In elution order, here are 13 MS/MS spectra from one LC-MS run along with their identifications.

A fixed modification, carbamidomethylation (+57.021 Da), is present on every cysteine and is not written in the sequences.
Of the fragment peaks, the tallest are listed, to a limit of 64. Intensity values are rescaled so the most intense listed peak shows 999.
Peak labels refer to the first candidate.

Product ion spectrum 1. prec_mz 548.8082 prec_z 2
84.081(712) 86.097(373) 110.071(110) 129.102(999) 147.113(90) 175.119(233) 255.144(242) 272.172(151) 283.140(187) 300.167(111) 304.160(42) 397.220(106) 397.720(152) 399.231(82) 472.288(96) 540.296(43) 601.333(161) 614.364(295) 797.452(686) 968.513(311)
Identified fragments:
175.119	y1
272.172	y2
472.288	y4
601.333	y5
797.452	y7
399.231	y7^2
968.513	y9
300.167	b3
397.220	b4
255.144	y2-NH3
283.140	b3-NH3
304.160	b6-H2O^2
540.296	prec-NH3^2
84.081	imm. K-NH3
86.097	imm. L/I
Candidate: KGNPVELSPR (99%)
Precursor error: -1.6 ppm | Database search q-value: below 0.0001 | Precursor neutral mass: 1095.602 Da | Residues the ladder does not order: G2-N3, L7-S8

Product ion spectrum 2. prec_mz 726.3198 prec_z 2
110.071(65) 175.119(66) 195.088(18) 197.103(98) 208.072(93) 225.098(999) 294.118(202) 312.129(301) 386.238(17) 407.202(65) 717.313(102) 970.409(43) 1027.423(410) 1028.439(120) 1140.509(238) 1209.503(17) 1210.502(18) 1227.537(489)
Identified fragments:
175.119	y1
970.409	y8
1027.423	y9
1140.509	y10
1227.537	y11
225.098	b2
312.129	b3
294.118	b3-H2O
407.202	b4-H2O
197.103	a2
717.313	prec-H2O^2
110.071	imm. H
Candidate: SHSIGGNSNYMER (90%)
Precursor error: -0.6 ppm | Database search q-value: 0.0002 | Precursor neutral mass: 1450.625 Da | Residues the ladder does not order: S1-H2, G6-E12

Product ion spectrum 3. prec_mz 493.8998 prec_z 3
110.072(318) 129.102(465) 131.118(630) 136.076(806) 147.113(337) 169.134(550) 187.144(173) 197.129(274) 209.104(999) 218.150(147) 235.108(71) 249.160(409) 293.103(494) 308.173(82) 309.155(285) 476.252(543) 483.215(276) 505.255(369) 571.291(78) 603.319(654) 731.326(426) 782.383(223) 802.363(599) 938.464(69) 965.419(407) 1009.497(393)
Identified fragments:
571.291	y5
731.326	y6
802.363	y7
965.419	y8
483.215	y8^2
110.072	imm. H
136.076	imm. Y
Candidate: VNGMLYACTAHSR (90%)
Precursor error: +1.2 ppm | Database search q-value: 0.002 | Precursor neutral mass: 1478.678 Da | Residues the ladder does not order: V1-L5, T9-R13

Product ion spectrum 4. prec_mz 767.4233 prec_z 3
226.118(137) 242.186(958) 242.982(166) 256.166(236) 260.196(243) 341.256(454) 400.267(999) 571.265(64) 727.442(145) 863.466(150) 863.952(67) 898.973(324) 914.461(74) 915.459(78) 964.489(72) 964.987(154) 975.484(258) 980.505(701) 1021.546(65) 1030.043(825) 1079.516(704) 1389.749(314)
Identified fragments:
260.196	y2
727.442	y6
1389.749	y12
863.466	y16^2
898.973	y17^2
980.505	y18^2
1030.043	y19^2
242.186	b2
341.256	b3
964.489	b18^2
226.118	internal QP
964.987	b18^2 13C
Candidate: LKVYAGAAHPHTAQQPQELKI (90%)
Precursor error: +1.9 ppm | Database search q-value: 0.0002 | Precursor neutral mass: 2299.248 Da | Residues the ladder does not order: L1-K2, G6-H9, P10-Q15, P16-E18, K20-I21

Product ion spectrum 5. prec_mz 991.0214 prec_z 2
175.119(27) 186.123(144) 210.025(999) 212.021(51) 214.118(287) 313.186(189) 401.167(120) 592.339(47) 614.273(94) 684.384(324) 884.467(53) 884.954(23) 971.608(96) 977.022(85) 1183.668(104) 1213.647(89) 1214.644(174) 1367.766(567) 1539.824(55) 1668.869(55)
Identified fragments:
175.119	y1
971.608	y9
1183.668	y11
592.339	y11^2
1367.766	y13
684.384	y13^2
1539.824	y15
1668.869	y16
884.467	y17^2
214.118	b2
313.186	b3
614.273	b6
186.123	a2
401.167	internal VEGD
Candidate: NVVEGDPSPDGQGTLVIKR (90%)
Precursor error: +0.3 ppm | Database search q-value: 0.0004 | Precursor neutral mass: 1980.028 Da | Residues the ladder does not order: N1-V2, G5-D6, P7-S8, P9-D10, G11-K18

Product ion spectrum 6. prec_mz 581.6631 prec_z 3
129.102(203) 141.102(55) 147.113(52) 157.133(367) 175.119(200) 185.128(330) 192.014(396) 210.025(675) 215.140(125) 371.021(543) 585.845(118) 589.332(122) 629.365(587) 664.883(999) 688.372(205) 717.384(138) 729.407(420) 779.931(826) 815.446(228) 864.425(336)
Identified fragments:
175.119	y1
585.845	y11^2
629.365	y12^2
664.883	y13^2
729.407	y14^2
779.931	y15^2
815.446	y16^2
185.128	b2
157.133	a2
Candidate: LATEASGAEIVTVAVRR (90%)
Precursor error: -0.7 ppm | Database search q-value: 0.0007 | Precursor neutral mass: 1741.967 Da | Residues the ladder does not order: G7-R16

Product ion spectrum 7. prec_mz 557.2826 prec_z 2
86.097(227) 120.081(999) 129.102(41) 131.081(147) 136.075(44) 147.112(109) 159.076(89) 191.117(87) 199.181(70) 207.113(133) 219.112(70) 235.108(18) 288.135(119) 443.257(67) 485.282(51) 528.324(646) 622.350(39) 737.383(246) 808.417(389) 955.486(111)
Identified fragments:
147.112	y1
622.350	y5
737.383	y6
808.417	y7
955.486	y8
159.076	b2
129.102	y1-H2O
288.135	b3-H2O
131.081	a2
191.117	internal FA-CO
207.113	internal SF-CO
219.112	internal FA
235.108	internal SF
86.097	imm. L/I
120.081	imm. F
Candidate: ASFADQSFLK (99%)
Precursor error: +0.4 ppm | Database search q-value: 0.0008 | Precursor neutral mass: 1112.551 Da | Residues the ladder does not order: A1-S2, Q6-L9

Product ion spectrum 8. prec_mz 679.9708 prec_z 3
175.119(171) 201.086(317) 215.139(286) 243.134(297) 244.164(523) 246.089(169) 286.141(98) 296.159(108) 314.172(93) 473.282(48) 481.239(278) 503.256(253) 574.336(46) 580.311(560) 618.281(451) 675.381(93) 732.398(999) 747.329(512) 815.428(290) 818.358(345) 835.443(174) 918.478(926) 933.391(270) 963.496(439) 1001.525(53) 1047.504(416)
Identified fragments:
175.119	y1
503.256	y4
618.281	y5
747.329	y6
818.358	y7
933.391	y8
243.134	b2
314.172	b3
296.159	b3-H2O
481.239	b5-H2O
215.139	a2
Candidate: EIANAYSELNDAEDQAER (90%)
Precursor error: -0.9 ppm | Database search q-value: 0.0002 | Precursor neutral mass: 2036.891 Da | Residues the ladder does not order: E1-I2, N4-N10, Q15-E17
Apparently also in the isolation window: EALEWGTTGAGLR [z=2] - b2 201.086, y5 473.282, y7 675.381, y8 732.398, y9 918.478

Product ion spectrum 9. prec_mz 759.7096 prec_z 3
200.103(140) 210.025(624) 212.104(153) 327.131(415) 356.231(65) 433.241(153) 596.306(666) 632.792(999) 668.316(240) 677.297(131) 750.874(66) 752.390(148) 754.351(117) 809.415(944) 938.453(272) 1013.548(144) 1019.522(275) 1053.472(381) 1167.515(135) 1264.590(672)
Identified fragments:
433.241	y5
596.306	y6
752.390	y8
809.415	y9
938.453	y10
1053.472	y11
1167.515	y12
1264.590	y13
632.792	y13^2
668.316	y14^2
1013.548	b12
200.103	internal GAA
212.104	internal PN
327.131	internal PND
Candidate: GGVGLMVTGGIAPNDEGGVYSGAAK (90%)
Precursor error: -1.6 ppm | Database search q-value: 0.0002 | Precursor neutral mass: 2276.107 Da | Residues the ladder does not order: G1-I11, G18-V19, S21-K25

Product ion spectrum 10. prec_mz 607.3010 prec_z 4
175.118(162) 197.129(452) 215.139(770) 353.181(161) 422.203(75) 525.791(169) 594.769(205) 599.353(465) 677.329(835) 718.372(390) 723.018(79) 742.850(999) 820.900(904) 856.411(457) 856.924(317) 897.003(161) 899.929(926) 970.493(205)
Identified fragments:
175.118	y1
525.791	y8^2
677.329	y11^2
742.850	y12^2
820.900	y14^2
856.411	y15^2
899.929	y16^2
353.181	b3-H2O
215.139	a2
Candidate: EIQSAVSAGVMGMDKFSEEVRR (90%)
Precursor error: +0.8 ppm | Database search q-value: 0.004 | Precursor neutral mass: 2425.175 Da | Residues the ladder does not order: E1-V6, G9-V10, G12-D14, K15-R21

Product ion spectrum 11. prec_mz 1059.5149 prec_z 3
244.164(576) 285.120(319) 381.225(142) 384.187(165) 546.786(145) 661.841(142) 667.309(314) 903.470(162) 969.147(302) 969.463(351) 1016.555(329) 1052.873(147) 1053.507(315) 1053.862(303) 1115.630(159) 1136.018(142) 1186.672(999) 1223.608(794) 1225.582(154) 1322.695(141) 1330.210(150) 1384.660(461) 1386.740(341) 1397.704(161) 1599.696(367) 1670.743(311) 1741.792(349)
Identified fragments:
667.309	y5
1225.582	y10
1599.696	y14
1670.743	y15
1741.792	y16
1136.018	y21^2
1384.660	y26^2
546.786	b11^2
1223.608	b12
1322.695	b13
661.841	b13^2
244.164	a3
1053.507	prec-H2O^3
1053.862	prec-NH3^3
Candidate: LASHGLDLVDAMVIAADSTASDEKVAEYER (90%)
Precursor error: -3.6 ppm | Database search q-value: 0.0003 | Precursor neutral mass: 3175.523 Da | Residues the ladder does not order: L1-H4, G5-V9, D10-A11, D17-A20, S21-V25, A26-R30

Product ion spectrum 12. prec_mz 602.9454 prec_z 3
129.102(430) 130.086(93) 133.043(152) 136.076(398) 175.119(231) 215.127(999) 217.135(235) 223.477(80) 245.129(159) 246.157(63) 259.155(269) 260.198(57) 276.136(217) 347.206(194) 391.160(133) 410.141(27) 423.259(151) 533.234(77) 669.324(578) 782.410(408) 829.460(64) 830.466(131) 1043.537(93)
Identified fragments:
260.198	y2
423.259	y3
669.324	y5
782.410	y6
533.234	b5
129.102	y1-H2O
130.086	y1-NH3
133.043	imm. C(cam)
136.076	imm. Y
Candidate: QAAFDACNFIMDYLK (90%)
Precursor error: +1.5 ppm | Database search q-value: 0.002 | Precursor neutral mass: 1805.814 Da | Residues the ladder does not order: Q1-D5, A6-F9, M11-D12, L14-K15

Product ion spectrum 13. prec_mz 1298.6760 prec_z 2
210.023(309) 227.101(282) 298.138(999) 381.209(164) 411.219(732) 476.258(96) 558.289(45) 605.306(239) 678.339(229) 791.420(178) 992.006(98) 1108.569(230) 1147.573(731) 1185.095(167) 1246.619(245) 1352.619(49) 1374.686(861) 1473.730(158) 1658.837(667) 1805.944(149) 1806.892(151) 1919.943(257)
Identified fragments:
476.258	y4
605.306	y5
1147.573	y10
1246.619	y11
1374.686	y13
1473.730	y14
1658.837	y16
1805.944	y17
1108.569	y21^2
381.209	b4
678.339	b7
791.420	b8
227.101	internal PE
298.138	internal PEA
411.219	internal PEAL
558.289	internal PEALF
Candidate: (-17.03)-QLGVPEALFGQVGAVSQEVVEAMVR (90%)
Precursor error: +0.3 ppm | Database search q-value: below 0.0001 | Precursor neutral mass: 2595.337 Da | Residues the ladder does not order: Q1-V4, P5-A7, G10-Q11, G13-A14, S16-V20, A22-R25

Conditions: Source organism: Pseudomonas putida KT2440. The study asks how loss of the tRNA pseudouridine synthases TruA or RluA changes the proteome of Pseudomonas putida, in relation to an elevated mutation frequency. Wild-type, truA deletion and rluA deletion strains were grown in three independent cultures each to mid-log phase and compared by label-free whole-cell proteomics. Sample details: strain: PaW85 (KT2440 isogenic); material: whole cells; genotype: truA deletion; medium: M9 glucose + casamino acids; time: mid-log phase. Proteolytic enzyme: trypsin. Analysis was carried out on LTQ Orbitrap XL.